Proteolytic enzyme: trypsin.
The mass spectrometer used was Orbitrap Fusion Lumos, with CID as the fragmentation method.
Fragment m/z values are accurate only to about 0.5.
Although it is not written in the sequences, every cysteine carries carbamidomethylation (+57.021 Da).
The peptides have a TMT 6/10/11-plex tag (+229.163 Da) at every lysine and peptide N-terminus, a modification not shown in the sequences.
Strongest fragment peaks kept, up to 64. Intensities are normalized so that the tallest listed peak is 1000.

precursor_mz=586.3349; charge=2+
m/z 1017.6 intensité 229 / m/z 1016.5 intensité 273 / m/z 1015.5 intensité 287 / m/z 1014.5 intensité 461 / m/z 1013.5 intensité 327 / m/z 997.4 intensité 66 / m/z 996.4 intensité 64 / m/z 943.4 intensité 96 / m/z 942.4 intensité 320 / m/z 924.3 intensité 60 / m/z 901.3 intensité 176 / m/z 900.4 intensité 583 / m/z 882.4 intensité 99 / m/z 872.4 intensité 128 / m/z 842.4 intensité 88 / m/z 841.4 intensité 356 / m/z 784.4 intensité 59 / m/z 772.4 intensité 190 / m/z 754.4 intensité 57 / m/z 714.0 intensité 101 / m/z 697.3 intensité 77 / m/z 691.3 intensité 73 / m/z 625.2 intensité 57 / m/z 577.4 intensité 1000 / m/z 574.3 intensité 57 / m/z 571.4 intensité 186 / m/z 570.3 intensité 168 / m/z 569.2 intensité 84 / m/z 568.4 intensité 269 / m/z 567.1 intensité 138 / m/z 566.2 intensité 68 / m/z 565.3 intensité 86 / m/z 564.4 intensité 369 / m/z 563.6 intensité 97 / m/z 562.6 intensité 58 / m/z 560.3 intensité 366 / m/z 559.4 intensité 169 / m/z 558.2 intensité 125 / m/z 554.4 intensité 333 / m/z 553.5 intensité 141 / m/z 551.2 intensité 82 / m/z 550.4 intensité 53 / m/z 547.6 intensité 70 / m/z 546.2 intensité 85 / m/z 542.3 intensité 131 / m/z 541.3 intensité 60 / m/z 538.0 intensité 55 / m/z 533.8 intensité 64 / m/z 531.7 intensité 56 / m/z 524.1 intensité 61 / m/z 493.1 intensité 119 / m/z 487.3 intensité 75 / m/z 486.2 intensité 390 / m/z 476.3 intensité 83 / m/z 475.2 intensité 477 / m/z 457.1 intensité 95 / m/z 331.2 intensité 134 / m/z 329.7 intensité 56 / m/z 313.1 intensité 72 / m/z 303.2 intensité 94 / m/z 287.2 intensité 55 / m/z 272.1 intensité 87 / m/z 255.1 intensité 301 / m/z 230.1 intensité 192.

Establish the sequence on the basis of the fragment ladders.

Precursor: m/z 586.3349; charge: 2+; neutral mass: 1170.655 Da.

Start at 19.018 (water plus a proton) and follow the y series from the C-terminus:
y2 272.1: +253.1 = a gap that may be P + R (this step gives no order)
y 697.3: +425.2 = a gap (residues unknown)
y 784.4: +87.1 = S
y 841.4: +57.0 = G
Beyond the last y ion, up to the whole peptide (MH+): 330.3 = T with the terminal +229.16

b ladder as read from the N-terminus, with a proton (1.007) as the base:
b1 331.2: +330.2 = T with the terminal +229.16
b3 475.2: +144.0 = a gap that may be G + S (this step gives no order)
b 772.4: +297.2 = a gap that may be C(+57.02) + H (this step gives no order)
b 900.4: +128.0 = Q
b 997.4: +97.0 = P
Subtracting water and the last b ion from MH+: 156.3 = R

That gives TGS{297.2}QPR; these steps do not settle the rest.

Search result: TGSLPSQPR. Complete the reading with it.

Gap 297.2 -> LPS (297.169)
Peptide mass: 1170.656 Da (calculated).

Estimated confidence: high, 99%
Peak identities: 272.1 y2, 697.3 y6, 784.4 y7, 841.4 y8, 331.2 b1, 475.2 b3, 772.4 b6, 900.4 b7, 997.4 b8, 255.1 y2-NH3, 570.3 b4-H2O, 754.4 b6-H2O, 882.4 b7-H2O, 303.2 a1, 577.4 p-H2O++, 476.3 b3 13C, 842.4 y8 13C, 901.3 b7 13C